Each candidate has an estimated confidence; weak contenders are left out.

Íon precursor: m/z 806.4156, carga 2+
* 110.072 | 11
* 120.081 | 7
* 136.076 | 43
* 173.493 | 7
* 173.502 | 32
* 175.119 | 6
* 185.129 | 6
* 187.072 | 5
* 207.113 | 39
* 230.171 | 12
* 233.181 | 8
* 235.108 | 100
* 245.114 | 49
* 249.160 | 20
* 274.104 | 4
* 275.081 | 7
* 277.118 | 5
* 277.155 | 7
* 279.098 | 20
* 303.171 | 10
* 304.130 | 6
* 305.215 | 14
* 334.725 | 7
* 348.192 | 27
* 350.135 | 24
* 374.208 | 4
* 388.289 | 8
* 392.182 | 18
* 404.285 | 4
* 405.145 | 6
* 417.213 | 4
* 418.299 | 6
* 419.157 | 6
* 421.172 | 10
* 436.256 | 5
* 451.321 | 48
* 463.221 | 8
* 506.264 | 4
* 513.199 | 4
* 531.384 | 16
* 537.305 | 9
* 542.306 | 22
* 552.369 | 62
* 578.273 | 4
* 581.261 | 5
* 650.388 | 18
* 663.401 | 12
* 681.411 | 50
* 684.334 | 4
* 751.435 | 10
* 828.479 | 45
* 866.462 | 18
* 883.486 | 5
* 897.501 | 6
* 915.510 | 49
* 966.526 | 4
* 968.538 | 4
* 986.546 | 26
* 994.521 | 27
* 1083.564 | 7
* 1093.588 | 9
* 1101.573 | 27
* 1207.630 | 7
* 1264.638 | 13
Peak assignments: b(2)+ at 235.11; y(2)+ at 552.37; y(3)+ at 681.41; y(5)+ at 915.51; y(1)+ at 451.32; y(4)+ at 828.48; Imm-Y at 136.08; a(2)+ at 207.11; y(7)+ at 1101.57; b(3)+ at 348.19; y(6)+ at 986.55; int(YDA) at 350.14; int(YD) at 279.10; int(LY-CO) at 249.16; int(LYD) at 392.18; intact tag at 305.22; y(8)+ at 1264.64; y(3)-H2O+ at 663.40; int(DASF) at 421.17; int(ALYD) at 463.22; Imm-F at 120.08; int(LY) at 277.16; y(7)-H2O+ at 1083.56; y(5)-H2O+ at 897.50; int(AL) at 185.13; int(FE) at 277.12; int(DA) at 187.07; y(6)-H2O+ at 968.54; int(DAS) at 274.10
Call: YALYDASFETK(tmtpro)
ID confidence: 99%
Modified residues: a TMTpro tag on K11
Chemical formula: C69[13C]7H111N13[15N]2O23
Calculated monoisotopic mass: 1610.8153 Da
Matched intensity: 66%
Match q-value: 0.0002
Measured neutral mass: 1610.817 Da
Residues the ladder does not order: Y1-A2

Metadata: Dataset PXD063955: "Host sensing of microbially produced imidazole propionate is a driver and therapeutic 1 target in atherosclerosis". The sample was sourced from Mus musculus. The sample was digested using trypsin. MS2 spectra: HCD, acquired on Orbitrap Fusion.